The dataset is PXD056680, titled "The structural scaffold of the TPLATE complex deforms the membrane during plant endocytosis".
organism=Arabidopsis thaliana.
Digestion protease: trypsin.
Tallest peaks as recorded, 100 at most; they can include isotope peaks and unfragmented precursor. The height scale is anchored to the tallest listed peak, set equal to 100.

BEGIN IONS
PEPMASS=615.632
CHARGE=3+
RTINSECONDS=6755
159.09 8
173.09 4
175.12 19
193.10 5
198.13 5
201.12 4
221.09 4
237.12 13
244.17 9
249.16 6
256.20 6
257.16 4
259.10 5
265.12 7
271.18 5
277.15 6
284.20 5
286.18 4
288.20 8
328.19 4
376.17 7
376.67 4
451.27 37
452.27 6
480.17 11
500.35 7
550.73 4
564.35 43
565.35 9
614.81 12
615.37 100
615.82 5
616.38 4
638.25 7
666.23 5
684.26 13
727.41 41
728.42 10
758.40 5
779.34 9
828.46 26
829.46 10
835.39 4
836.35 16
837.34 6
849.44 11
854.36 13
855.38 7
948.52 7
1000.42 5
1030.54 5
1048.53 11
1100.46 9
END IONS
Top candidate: EAC[Carbamidomethyl]HWLGYTYLYIR
Est. probability: 0.99
Formula: C87H121N21O22S
Backbone bonds with an ion: 8 of 13
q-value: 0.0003
Order not fixed by the main ion series: E1-L6
Explained peaks: y4 (564.35), y5 (727.41), y3 (451.27), y6 (828.46), y1 (175.12), b7-H2O (836.35), int. YT-CO (237.12), b7 (854.36), b4-H2O (480.17), y8 (1048.53), y6 13C (829.46), y5 13C (728.42), b12^2 (779.34), b9-H2O (1100.46), y4 13C (565.35), y2 (288.20), imm(W) (159.09), int. YT (265.12), y3 13C (452.27), int. YL-CO (249.16), int. YL (277.15), y2-NH3 (271.18), y8-H2O (1030.54), int. GY-CO (193.10), int. GY (221.09), b9-H2O^2 (550.73), a2 (173.09)